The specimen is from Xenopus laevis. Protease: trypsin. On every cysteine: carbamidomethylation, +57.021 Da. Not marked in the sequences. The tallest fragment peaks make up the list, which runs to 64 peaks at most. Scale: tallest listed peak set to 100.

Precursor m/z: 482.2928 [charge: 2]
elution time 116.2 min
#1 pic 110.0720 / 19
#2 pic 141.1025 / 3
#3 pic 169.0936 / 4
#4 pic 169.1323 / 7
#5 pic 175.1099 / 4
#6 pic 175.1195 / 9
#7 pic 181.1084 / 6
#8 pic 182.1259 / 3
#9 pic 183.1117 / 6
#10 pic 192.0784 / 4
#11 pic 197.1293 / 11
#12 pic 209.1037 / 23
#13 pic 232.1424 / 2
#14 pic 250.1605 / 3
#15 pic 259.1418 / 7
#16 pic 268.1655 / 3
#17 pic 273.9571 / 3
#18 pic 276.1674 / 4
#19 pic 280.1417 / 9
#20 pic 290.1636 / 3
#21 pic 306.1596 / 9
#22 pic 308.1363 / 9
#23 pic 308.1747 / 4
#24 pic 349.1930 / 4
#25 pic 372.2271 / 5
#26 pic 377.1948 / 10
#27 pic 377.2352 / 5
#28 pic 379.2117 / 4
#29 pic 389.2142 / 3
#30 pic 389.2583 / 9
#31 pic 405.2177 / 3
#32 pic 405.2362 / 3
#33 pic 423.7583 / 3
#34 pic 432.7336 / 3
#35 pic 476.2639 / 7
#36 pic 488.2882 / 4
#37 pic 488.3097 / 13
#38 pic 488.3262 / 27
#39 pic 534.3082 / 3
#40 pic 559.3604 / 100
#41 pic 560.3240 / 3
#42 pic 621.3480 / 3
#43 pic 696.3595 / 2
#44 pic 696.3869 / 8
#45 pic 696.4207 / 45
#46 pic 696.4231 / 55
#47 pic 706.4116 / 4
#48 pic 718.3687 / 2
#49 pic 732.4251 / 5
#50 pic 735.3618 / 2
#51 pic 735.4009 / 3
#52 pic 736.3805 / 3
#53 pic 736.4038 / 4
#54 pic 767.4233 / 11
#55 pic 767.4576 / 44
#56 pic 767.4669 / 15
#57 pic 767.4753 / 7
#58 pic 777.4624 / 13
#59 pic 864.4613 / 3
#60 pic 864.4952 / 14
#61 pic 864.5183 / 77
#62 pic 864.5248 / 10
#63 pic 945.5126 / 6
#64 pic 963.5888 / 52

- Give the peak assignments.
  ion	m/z
immonium H	110.0720
a2	169.1323
y1	175.1195
int AH-CO	181.1084
b2	197.1293
int AH	209.1037
b3-H2O	250.1605
y2-NH3	259.1418
b3	268.1655
y2	276.1674
int AHA	280.1417
int PAH	306.1596
int HAV	308.1747
y3-NH3	372.2271
int PAHA	377.1948
a4	377.2352
int AHAV	379.2117
y3	389.2583
b4	405.2177
y8-H2O^2	423.7583
b5	476.2639
y4	488.3262
y5	559.3604
y6	696.4207
y7	767.4576
y8	864.4952
prec	963.5888

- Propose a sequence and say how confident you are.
  VPAHAVLTR
Estimated confidence: almost certain
Other candidates: none

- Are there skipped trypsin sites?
  Count: 0.

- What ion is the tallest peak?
  The ion y5 accounts for m/z 559.3604: the last 5 residues (AVLTR), charge 1+.